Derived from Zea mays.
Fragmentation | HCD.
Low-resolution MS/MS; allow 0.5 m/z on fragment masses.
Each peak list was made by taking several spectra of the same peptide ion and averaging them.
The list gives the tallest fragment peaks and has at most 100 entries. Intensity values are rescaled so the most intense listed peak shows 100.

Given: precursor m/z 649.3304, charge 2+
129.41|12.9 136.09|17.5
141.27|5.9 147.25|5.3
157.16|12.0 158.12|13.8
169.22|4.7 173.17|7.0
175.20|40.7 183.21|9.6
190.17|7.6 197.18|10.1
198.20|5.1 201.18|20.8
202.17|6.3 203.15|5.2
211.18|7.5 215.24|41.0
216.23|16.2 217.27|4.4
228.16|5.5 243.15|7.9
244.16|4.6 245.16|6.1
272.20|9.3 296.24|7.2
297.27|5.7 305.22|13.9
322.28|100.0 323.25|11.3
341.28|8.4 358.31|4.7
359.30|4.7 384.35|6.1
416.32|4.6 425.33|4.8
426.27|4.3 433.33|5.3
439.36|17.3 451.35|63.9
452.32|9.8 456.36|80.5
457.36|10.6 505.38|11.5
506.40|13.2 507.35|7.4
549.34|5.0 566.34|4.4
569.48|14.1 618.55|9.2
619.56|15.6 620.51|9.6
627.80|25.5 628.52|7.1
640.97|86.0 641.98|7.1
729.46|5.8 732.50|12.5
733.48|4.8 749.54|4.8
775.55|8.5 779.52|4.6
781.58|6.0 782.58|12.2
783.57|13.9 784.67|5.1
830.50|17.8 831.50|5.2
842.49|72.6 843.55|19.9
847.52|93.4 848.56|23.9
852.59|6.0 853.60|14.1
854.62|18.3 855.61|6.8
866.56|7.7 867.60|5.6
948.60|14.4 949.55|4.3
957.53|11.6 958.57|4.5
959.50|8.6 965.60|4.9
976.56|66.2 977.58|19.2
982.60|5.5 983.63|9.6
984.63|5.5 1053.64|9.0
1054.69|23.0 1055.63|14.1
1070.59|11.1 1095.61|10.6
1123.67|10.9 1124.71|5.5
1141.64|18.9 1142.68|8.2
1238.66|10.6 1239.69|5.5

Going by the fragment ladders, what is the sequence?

The precursor appears at m/z 649.3304 with charge 2+; its neutral mass is 1296.646 Da.

y ions: C-terminus first, starting mass water plus a proton (19.018):
y1 175.20: +156.18 = R
y2 322.28: +147.08 = F
y3 451.35: +129.07 = E
y4 566.34: +114.99 = D
y5 729.46: +163.12 = Y
y6 842.49: +113.03 = L/I
y7 957.53: +115.04 = D
y8 1070.59: +113.06 = L/I
y9 1141.64: +71.05 = A
End of the y ladder to MH+: 156.01 = R

b series, reading in from the N-terminus, initial value a proton (1.007):
b2 228.16: +227.15 = a mass that would fit A + R, or K/Q + V, or L/I + N
b3 341.28: +113.12 = L/I
b4 456.36: +115.08 = D
b5 569.48: +113.12 = L/I
b6 732.50: +163.02 = Y
b7 847.52: +115.02 = D
b8 976.56: +129.04 = E
b9 1123.67: +147.11 = F
What remains between the final b ion and the whole peptide (MH+, less water)? 155.97 = R

Sequence matched: RALDLYDEFR (theoretical mass 1296.646 Da). Caveat: nothing in these steps tells L from I.

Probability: 99%
What each peak is: 136.09 -> Y immonium, 157.16 -> y1-H2O, 158.12 -> y1-NH3, 175.20 -> y1, 211.18 -> b2-NH3, 228.16 -> b2, 305.22 -> y2-NH3, 322.28 -> y2, 341.28 -> b3, 433.33 -> y3-H2O, 439.36 -> b4-NH3, 451.35 -> y3, 452.32 -> y3 13C, 456.36 -> b4, 457.36 -> b4 13C, 549.34 -> y4-NH3, 566.34 -> y4, 569.48 -> b5, 729.46 -> y5, 732.50 -> b6, 733.48 -> b6 13C, 830.50 -> b7-NH3, 831.50 -> b7-NH3 13C, 842.49 -> y6, 843.55 -> y6 13C, 847.52 -> b7, 848.56 -> b7 13C, 948.60 -> a8, 957.53 -> y7, 959.50 -> b8-NH3, 976.56 -> b8, 977.58 -> b8 13C, 1070.59 -> y8, 1095.61 -> a9, 1123.67 -> b9, 1124.71 -> b9 13C, 1141.64 -> y9, 1142.68 -> y9 13C